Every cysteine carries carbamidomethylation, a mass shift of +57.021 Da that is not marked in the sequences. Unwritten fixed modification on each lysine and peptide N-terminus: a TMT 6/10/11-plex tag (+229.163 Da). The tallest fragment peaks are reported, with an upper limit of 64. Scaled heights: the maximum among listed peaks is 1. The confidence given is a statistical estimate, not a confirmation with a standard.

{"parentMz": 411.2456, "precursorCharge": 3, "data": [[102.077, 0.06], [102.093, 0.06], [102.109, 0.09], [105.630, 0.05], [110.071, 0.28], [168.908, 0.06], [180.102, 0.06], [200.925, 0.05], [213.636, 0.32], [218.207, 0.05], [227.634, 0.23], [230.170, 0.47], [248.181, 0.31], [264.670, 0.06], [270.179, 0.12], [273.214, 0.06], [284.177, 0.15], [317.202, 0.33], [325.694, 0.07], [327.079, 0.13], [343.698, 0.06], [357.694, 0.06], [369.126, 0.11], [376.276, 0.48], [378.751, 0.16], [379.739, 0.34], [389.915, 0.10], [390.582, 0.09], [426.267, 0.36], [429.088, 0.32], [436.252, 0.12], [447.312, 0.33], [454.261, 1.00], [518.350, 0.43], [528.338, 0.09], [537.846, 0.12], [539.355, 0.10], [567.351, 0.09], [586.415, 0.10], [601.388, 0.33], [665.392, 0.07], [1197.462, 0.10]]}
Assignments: 454.261 [b2]; 376.276 [y1]; 230.170 [tag ion]; 518.350 [y3]; 426.267 [a2]; 447.312 [y2]; 601.388 [y4-CH4SO]; 317.202 [b1]; 110.071 [imm. H]; 227.634 [b2++]; 284.177 [b3++]; 436.252 [b2-H2O]; 389.915 [parent-CH4SO+++]; 539.355 [a3]; 567.351 [b3]; 665.392 [y4]; 357.694 [b4++]
Possible peptides: {"SHIM(+15.99)AAK": "99%"}
Calculated monoisotopic mass: 1230.7160 Da
Precursor error: -0.9 ppm
Intensity explained: 62%
Bonds covered: 6 of 6
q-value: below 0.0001
Measured neutral mass: 1230.715 Da

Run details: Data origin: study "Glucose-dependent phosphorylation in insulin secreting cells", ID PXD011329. The sample was obtained from Rattus norvegicus. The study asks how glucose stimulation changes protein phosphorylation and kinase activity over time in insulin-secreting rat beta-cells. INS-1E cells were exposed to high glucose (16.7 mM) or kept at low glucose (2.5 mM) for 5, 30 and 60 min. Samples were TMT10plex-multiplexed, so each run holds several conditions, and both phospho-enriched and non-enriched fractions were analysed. Recorded for this sample: strain: INS-1E; material: cell lysate; medium: Krebs-Ringer bicarbonate HEPES buffer; multiplexed conditions: high glucose 16.7 mM and low glucose 2.5 mM at 5, 30 and 60 min. Protease used: trypsin. Instrument used: LTQ Orbitrap Elite.